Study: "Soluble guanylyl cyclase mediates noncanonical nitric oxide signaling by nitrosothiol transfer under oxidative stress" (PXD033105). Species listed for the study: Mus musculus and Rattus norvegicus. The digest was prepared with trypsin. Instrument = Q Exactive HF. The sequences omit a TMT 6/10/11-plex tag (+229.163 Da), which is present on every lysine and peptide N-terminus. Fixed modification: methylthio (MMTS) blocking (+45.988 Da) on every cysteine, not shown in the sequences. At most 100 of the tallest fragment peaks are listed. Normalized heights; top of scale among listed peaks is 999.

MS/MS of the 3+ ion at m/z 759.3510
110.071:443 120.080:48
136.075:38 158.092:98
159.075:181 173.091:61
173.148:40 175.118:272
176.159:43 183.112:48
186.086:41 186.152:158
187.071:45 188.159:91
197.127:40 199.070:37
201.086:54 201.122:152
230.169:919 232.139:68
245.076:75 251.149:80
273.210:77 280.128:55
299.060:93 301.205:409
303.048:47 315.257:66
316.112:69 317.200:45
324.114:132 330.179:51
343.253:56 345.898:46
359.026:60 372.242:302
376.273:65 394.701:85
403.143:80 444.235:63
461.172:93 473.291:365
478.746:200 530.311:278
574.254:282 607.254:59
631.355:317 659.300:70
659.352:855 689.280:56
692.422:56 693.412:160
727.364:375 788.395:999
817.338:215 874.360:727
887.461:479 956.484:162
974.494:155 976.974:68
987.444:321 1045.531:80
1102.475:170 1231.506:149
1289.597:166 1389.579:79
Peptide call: AATGEEVSAEDLGGADLHCR
Estimated confidence: secure, 99%
Not ruled out: n/a
Mods: only the fixed ones; Chemical formula: C89[13C]4H151N26[15N]O35S2; Calculated monoisotopic mass: 2275.0412 Da; Bonds covered: 18 of 19; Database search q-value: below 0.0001; Observed mass: 2275.031 Da; Order taken from the database: G14-A15
Assigned peaks: immonium H at 110.071; y1-NH3 at 158.092; int(TG) at 159.075; int(AT) at 173.091; y1 at 175.118; int(GGA) at 186.086; int(GE) at 187.071; int(AE) at 201.086; intact tag at 230.169; int(ED) at 245.076; int(LH) at 251.149; a1 at 273.210; b1 at 301.205; int(GEE) at 316.112; y2 at 324.114; b2 at 372.242; int(SAED) at 403.143; y3 at 461.172; b3 at 473.291; b4 at 530.311; y4 at 574.254; y11-H2O²⁺ at 607.254; a5 at 631.355; b5 at 659.352; y5 at 689.280; b6 at 788.395; y7 at 817.338; y8 at 874.360; b7 at 887.461; b8-H2O at 956.484; b8 at 974.494; b18²⁺ at 976.974; y9 at 987.444; b9 at 1045.531; y10 at 1102.475; y11 at 1231.506; b11 at 1289.597; y13 at 1389.579